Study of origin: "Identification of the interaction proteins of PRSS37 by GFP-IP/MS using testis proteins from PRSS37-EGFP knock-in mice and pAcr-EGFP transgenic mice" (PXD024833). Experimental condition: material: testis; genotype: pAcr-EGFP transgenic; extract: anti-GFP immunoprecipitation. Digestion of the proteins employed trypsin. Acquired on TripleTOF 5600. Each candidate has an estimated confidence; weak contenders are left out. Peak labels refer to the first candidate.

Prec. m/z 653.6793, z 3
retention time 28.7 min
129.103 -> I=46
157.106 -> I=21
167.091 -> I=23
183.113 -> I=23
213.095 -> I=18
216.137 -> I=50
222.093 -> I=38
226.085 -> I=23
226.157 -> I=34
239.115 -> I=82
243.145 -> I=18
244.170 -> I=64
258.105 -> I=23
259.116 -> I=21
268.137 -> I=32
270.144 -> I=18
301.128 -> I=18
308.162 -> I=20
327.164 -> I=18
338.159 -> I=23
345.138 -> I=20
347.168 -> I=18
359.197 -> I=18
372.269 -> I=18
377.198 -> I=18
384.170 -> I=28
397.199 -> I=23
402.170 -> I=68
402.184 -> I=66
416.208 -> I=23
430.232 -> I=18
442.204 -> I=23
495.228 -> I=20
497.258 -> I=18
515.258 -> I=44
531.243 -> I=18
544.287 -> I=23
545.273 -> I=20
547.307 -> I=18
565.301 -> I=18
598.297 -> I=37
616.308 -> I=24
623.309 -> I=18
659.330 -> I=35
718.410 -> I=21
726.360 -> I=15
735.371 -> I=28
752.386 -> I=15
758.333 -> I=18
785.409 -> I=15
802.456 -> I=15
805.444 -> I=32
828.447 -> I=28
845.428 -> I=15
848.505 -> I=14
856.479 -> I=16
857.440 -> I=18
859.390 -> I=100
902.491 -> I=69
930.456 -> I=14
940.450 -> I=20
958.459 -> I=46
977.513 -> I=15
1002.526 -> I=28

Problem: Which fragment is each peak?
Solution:
129.10 y1-H2O
226.16 y2-H2O
239.12 b2
244.17 y2
345.14 internal TQD
384.17 b3-H2O
402.17 b3
497.26 b4-H2O
515.26 b4
531.24 internal PSTSAS
598.30 b5-H2O
616.31 b5
718.41 y7
726.36 b6-H2O
805.44 y8
859.39 b7
902.49 y9
940.45 b8-H2O
958.46 b8

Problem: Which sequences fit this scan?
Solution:
* THYLTQDVVPSTSASKPK 99%